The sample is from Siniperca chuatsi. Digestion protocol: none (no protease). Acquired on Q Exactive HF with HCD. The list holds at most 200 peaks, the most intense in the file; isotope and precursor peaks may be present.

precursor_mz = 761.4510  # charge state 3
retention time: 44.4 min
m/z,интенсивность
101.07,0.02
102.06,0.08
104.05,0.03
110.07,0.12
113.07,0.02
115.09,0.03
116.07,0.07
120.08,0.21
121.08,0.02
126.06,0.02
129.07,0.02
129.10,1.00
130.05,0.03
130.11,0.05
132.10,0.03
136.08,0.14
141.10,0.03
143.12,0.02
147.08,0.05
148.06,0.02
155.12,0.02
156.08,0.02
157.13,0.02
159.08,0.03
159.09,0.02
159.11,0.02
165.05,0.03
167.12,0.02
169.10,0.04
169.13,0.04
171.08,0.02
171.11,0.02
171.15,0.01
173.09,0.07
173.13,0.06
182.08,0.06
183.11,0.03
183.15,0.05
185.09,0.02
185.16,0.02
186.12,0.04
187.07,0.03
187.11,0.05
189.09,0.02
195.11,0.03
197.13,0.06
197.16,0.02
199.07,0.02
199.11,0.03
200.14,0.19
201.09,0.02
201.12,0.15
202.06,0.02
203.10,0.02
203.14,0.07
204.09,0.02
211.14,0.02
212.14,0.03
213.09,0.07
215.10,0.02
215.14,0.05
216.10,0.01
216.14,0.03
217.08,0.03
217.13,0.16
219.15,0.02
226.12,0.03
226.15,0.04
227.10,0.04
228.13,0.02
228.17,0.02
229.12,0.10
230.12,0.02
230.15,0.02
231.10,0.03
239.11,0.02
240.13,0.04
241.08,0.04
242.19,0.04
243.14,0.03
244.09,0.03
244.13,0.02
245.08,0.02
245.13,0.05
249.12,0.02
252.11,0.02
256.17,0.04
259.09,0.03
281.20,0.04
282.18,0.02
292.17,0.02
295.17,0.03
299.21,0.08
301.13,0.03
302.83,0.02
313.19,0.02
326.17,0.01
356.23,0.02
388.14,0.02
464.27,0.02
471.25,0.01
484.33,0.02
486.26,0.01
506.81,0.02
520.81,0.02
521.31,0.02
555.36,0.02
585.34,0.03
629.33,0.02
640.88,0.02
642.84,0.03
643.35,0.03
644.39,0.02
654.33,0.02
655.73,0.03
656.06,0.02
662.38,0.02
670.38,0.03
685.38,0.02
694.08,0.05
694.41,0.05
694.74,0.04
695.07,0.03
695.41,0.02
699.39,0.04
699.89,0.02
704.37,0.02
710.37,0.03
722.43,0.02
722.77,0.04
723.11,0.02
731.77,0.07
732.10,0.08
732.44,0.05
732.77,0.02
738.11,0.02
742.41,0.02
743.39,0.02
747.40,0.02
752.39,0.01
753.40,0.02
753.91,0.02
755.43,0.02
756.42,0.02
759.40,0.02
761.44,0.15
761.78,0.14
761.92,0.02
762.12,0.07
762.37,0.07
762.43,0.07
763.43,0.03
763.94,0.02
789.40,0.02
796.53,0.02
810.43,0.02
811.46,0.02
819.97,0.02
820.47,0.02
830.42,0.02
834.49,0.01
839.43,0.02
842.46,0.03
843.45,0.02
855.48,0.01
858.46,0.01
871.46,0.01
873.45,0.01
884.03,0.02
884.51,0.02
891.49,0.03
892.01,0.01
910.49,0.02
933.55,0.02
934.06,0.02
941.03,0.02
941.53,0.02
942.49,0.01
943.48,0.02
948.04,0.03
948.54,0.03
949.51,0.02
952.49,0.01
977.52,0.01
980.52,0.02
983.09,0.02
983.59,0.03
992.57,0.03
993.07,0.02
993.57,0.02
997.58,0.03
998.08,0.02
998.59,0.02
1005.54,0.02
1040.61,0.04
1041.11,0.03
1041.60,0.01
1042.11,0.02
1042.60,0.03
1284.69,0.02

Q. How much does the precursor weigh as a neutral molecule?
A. 2281.331 Da. Working: subtract the proton mass 1.00728 from the m/z, then multiply by 3.

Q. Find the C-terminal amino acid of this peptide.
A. A, alanine.

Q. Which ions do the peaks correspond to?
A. 203.14 is y2 +LA, 644.39 is y6, 992.57 is y18^2, 695.07 is y19^3 +V, 200.14 is b2 +AK, 299.21 is b3 +V, 356.23 is b4 +G, 484.33 is b5 +K, 555.36 is b6 +A, 670.38 is b7 +D, 464.27 is b9^2 +KE, 1040.61 is b10 +I, 520.81 is b10^2, 585.34 is b11^2 +E, 1284.69 is b12 +D, 642.84 is b12^2, 699.39 is b13^2 +L, 819.97 is b15^2 +KI, 884.03 is b16^2 +K, 933.55 is b17^2 +V, 983.09 is b18^2 +V, 855.48 is y15-18^2, 891.49 is y16-17^2, 183.11 is b2-17, 281.20 is b3-18, 282.18 is b3-17, 141.10 is b3-18^2, 910.49 is b9-17, 811.46 is b15-17^2, 102.06 is Imm-E, 521.31 is b10^2+i, 643.35 is b12^2+i, 695.41 is y19^3+i, 699.89 is b13^2+i, 820.47 is b15^2+i, 934.06 is b17^2+i, 983.59 is b18^2+i, 993.07 is y18^2+i, 993.57 is y18^2+2i

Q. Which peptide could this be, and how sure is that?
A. AKVGKADKEIEDLKIKVVDLA
Chance of being right: 99%